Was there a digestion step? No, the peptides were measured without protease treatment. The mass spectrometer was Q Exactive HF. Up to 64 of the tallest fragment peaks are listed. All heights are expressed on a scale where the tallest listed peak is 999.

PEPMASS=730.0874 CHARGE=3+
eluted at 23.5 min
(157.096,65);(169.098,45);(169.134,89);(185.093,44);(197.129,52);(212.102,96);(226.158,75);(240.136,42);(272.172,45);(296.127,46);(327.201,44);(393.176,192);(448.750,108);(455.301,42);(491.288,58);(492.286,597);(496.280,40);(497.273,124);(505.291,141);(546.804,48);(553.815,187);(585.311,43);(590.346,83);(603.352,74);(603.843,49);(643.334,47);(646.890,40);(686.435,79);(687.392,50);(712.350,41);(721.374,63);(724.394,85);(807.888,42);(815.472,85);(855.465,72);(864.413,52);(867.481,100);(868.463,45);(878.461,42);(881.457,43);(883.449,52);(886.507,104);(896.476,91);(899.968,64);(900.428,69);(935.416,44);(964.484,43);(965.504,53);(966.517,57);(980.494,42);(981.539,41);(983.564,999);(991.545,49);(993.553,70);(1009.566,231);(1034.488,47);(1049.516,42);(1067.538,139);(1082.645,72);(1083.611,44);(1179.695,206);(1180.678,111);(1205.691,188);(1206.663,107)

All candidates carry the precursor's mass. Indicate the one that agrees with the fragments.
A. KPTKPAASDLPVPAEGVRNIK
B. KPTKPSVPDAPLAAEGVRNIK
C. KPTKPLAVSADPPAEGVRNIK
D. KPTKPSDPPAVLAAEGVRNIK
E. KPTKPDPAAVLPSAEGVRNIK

KPTKPAASDLPVPAEGVRNIK, option A.

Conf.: 0.99
Peak identities:
983.564: y9
492.286: y9(2+)
1009.566: b10
1179.695: y11
1205.691: b12
553.815: b11(2+)
505.291: b10(2+)
448.750: b9(2+)
886.507: y8
867.481: y17(2+)
896.476: b9
169.134: int. PV-CO
815.472: y7
590.346: y11(2+)
686.435: y6
226.158: b2
603.352: b12(2+)
1082.645: y10
157.096: int. GV
197.129: int. PV
687.392: b14(2+)
991.545: b10-H2O
169.098: int. PA
327.201: b3
878.461: b9-H2O
455.301: b4
240.136: int. PAA
496.280: b10-H2O(2+)
646.890: y12(2+)